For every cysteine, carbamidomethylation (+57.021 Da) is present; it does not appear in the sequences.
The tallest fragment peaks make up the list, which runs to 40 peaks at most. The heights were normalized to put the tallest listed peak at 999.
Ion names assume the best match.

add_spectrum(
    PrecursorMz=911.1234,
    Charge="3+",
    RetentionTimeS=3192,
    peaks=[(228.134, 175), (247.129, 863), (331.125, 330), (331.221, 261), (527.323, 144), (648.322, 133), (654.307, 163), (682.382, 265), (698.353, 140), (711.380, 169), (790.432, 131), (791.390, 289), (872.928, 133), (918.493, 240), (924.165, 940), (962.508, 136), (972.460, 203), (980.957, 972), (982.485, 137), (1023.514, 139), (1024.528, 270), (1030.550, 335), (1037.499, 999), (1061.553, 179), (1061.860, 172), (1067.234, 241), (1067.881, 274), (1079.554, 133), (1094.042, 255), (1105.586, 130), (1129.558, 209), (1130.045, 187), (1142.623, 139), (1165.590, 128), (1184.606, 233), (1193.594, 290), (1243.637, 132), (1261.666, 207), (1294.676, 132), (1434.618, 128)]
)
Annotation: 247.129 = y2+ +ID, 527.323 = b5+, 1294.676 = b13+, 698.353 = b14++ +T, 791.390 = b16++ +GE, 872.928 = b17++ +Y, 980.957 = b19++ +TD, 1037.499 = b20++ +L, 1094.042 = b21++ +I, 1129.558 = b22++ +A, 1193.594 = b24++ +AG, 1130.045 = y23-NH3++, 972.460 = b19-NH3++, 228.134 = int(AGV)
Hits:
1. VKDLAPGHGYNAATGEYTDLIAAGVID | 90%
Molecular formula: C121H187N31O41 | Calculated mass: 2730.3501 Da | Error: -0.6 ppm | Share of listed intensity explained: 46% | Backbone bonds with an ion: 11 of 26 | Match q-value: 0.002 | Protein: Chaperonin GroEL 1 (groEL1, Q0RRL9) | Measured neutral mass: 2730.348 Da | Cleavage: one end was not made by the enzyme

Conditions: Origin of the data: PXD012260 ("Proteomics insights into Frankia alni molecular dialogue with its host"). In terms of species, the sample is from Frankia alni ACN14a. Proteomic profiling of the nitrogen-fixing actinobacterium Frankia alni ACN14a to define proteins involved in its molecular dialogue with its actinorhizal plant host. Recorded for this sample: strain: ACN14a. Protease: trypsin. Source instrument: Q Exactive.